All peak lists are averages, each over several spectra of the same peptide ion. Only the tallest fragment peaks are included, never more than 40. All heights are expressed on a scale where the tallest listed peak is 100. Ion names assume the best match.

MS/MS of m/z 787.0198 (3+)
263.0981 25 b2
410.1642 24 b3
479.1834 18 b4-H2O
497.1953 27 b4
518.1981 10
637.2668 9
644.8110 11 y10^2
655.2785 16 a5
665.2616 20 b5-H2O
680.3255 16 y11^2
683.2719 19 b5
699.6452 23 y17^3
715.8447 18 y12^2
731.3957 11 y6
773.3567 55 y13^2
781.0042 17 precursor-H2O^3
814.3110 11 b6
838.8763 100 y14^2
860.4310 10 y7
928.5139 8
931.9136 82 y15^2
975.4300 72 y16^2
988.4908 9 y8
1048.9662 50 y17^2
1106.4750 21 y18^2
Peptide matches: {"FDFSWMDAAYHQETLDNLR": 0.99}
Explained intensity: 96% | Backbone bonds with an ion: 12 of 18

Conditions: The biological source of the sample is Zea mays. The spectra were recorded with CID fragmentation.